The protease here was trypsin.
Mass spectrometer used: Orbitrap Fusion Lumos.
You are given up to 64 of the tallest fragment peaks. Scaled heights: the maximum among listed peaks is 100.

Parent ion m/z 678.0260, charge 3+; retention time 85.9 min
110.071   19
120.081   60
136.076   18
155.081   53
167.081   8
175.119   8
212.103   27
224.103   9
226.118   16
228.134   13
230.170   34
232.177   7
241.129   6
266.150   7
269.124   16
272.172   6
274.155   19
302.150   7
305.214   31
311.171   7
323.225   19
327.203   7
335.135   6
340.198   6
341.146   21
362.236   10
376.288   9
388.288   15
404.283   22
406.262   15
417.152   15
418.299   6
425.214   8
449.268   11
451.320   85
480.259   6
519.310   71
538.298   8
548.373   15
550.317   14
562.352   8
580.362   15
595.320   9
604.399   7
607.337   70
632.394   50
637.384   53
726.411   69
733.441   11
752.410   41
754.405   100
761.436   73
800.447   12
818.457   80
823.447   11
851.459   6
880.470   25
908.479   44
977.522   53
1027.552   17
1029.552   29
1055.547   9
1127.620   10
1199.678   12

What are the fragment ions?
b5+ = 754.405, y1+ = 451.320, b4+ = 607.337, a5+ = 726.411, imm. F = 120.081, int(PG) = 155.081, y3+ = 637.384, y7+ = 977.522, b7+ = 908.479, y4+ = 752.410, whole tag = 305.214, y6+ = 880.470, int(PGAN[+0.9840]) = 341.146, a8+ = 1027.552, int(PGA) = 226.118, y2+ = 580.362, b3+ = 550.317, y5+ = 823.447, b2+ = 449.268, b1+ = 362.236, b8+ = 1055.547, y2-H2O+ = 562.352, int(GFP) = 302.150, b6+ = 851.459, y7-H2O++ = 480.259

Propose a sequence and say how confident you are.
[+304.2071]-GSTGFPGFPGAN[+0.9840]GEK[+304.2071]
Certainty: 0.99

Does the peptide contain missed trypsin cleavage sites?
It has none.

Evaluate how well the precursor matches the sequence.
Referenced to the computed m/z of 678.0259, the error is +0.2 ppm.

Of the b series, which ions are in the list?
b1, b2, b3, b4, b5, b6, b7 and b8.